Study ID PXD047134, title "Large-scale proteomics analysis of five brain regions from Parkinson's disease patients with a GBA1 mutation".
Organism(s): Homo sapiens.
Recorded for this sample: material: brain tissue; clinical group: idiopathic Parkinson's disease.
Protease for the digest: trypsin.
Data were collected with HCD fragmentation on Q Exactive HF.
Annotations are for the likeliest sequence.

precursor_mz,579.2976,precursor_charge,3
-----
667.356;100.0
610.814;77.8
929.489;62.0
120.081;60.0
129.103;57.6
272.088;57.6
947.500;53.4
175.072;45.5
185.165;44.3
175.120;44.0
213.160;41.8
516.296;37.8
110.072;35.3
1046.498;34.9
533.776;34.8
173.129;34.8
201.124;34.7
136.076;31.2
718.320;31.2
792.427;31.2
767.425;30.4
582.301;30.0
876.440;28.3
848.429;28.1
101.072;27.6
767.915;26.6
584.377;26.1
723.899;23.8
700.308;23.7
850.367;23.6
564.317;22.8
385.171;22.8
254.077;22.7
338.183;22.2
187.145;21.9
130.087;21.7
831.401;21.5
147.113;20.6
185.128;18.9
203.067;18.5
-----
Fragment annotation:
mz,ion
175.120,y1 +R
564.317,y4 +EFI
792.427,y6 +LD
929.489,y7 +H
533.776,y8 2+ +H
582.301,y9 2+ +P
610.814,y10 2+ +G
667.356,y11 2+ +L
723.899,y12 2+ +I
203.067,b2 +DS
272.088,b3-H2O
385.171,b4-H2O
175.072,a2
173.129,internal SI-CO
201.124,internal SI
110.072,imm. H
120.081,imm. F
Interpretation: DSSILGPHHLDEFIR 0.99
Mods: none
Chemical formula: C77H118N22O24
Monoisotopic mass: 1734.8689 Da
Bond coverage: 10 of 14
Taxon: Homo sapiens